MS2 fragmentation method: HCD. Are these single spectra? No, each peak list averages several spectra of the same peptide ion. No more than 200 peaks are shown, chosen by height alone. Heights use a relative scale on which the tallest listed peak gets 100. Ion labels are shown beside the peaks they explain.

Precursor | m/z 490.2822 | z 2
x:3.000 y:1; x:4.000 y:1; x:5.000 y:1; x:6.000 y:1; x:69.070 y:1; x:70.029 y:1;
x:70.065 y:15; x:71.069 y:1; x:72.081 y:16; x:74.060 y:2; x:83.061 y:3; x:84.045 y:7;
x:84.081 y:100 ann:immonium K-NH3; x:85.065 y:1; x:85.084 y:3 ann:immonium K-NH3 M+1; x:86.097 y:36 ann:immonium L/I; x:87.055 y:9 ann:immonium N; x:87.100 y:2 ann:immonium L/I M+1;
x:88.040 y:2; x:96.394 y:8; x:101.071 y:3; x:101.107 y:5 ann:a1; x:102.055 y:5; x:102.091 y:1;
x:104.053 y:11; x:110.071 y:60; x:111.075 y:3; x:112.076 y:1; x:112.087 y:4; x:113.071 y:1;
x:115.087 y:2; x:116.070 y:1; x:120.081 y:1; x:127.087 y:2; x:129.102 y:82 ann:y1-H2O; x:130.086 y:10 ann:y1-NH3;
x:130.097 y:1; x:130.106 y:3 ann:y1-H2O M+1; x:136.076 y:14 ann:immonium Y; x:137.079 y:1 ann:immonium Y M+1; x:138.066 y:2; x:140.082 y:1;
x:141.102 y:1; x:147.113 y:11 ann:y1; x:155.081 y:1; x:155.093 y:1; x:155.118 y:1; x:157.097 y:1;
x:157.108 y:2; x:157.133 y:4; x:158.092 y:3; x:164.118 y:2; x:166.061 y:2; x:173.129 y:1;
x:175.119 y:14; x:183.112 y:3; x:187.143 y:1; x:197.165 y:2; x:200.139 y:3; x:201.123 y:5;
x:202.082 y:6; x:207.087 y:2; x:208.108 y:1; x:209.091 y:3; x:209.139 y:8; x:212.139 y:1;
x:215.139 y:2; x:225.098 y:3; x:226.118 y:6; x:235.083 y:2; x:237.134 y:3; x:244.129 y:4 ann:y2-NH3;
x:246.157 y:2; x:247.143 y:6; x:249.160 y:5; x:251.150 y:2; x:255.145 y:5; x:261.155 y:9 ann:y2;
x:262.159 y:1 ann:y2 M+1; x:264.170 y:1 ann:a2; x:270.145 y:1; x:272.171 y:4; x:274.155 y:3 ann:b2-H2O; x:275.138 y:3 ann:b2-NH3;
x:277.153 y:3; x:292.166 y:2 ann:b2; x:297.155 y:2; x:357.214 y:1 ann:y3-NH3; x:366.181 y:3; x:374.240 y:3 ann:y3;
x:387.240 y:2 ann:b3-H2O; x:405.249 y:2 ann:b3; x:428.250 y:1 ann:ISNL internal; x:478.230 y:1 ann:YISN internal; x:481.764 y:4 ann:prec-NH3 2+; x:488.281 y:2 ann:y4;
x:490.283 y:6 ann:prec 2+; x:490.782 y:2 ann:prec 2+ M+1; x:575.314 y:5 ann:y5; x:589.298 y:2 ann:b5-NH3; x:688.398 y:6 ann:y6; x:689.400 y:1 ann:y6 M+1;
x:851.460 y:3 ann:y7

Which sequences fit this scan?
KYISNLNK
ID confidence: secure

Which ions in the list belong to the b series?
b2 and b3.

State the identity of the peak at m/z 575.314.
The peak at m/z 575.314 comes from y5, that is, the last 5 residues (SNLNK), charge 1+.

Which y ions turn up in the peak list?
y1, y2, y3, y4, y5, y6 and y7.